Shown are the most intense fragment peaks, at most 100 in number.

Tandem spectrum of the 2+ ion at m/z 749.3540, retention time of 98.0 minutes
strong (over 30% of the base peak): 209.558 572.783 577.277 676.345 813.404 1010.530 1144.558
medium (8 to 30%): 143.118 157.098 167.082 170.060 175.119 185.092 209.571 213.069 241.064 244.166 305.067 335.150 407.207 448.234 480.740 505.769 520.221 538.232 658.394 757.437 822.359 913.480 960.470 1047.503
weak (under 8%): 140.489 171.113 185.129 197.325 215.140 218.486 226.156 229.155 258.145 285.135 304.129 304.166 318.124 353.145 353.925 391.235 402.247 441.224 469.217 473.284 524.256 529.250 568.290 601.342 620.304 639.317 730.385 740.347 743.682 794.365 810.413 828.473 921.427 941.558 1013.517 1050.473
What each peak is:
- y1 +R, 175.119
- y2 +C[Carbamidomethyl], 335.150
- y3 +L, 448.234
- y4 +E, 577.277
- y5 +V, 676.345
- y6 +H, 813.404
- y6++, 407.207
- y7 +F, 960.470
- y7++, 480.740
- y8 +S, 1047.503
- y8++, 524.256
- y9 +P, 1144.558
- y9++, 572.783
- b2 +C[Pyro-carbamidomethyl]P, 241.064
- b5 +IPS, 538.232
- b7 +FH, 822.359
- b8 +V, 921.427
- b9 +E, 1050.473
- y2-NH3, 318.124
- b5-H2O, 520.221
- a2, 213.069
- a7, 794.365
- precursor-H2O++, 740.347
- internal PS-CO, 157.098
- internal PS-H2O, 167.082
- internal PS, 185.092
- internal FH, 285.135
- internal PSFH, 469.217
- internal PSFHV, 568.290
Top hit: C[Pyro-carbamidomethyl]PIPSFHVELC[Carbamidomethyl]R
Posterior probability: 75%
Close rivals: something else, probability 25%
Measured neutral mass: 1496.693 Da

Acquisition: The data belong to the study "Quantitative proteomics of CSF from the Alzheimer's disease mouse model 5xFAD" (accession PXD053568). Taxonomy: Mus musculus. Recorded for this sample: material: cerebrospinal fluid. For digestion, trypsin was used. Recorded with HCD fragmentation (instrument: Q Exactive HF).